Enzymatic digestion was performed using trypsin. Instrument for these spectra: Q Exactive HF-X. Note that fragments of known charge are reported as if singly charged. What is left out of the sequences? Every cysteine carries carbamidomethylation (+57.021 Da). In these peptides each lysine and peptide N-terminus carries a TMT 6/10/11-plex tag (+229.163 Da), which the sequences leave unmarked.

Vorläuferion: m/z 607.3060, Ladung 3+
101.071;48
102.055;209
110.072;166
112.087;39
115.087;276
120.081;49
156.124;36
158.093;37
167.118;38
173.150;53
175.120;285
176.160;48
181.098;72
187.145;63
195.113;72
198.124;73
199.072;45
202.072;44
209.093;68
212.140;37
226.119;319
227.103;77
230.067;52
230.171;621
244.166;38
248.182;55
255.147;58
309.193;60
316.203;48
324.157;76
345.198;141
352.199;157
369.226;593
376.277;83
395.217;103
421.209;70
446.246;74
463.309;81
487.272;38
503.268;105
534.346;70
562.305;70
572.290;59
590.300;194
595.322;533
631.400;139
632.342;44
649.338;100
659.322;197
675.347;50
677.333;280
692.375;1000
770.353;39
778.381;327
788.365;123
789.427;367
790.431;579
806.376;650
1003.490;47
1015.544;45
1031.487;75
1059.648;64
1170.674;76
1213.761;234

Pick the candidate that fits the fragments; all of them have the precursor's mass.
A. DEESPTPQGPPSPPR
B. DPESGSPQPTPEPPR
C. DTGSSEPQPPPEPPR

C fits best. Matching the b and y ions to the spectrum gives 3 for A, 4 for B and 15 for C.

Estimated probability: 0.99
Labelled peaks: 101.071 -> Imm-Q | 102.055 -> Imm-E | 112.087 -> Imm-R-NH3 | 158.093 -> y1-NH3+ | 167.118 -> int PP-CO | 175.120 -> y1+ | 195.113 -> int PP | 198.124 -> int PQ-CO | 209.093 -> int EP-H2O | 226.119 -> int PQ | 227.103 -> int EP | 230.171 -> whole tag | 255.147 -> y2-NH3+ | 324.157 -> int PPE | 345.198 -> b1+ | 352.199 -> y3-NH3+ | 369.226 -> y3+ | 395.217 -> y7++ | 421.209 -> int PPPE | 446.246 -> b2+ | 503.268 -> b3+ | 562.305 -> a4+ | 572.290 -> y10++ | 590.300 -> b4+ | 595.322 -> y5+ | 649.338 -> a5+ | 659.322 -> y12++ | 675.347 -> y6-NH3+ | 677.333 -> b5+ | 692.375 -> y6+ | 778.381 -> a6+ | 788.365 -> b6-H2O+ | 789.427 -> y7+ | 806.376 -> b6+ | 1003.490 -> a8+ | 1031.487 -> b8+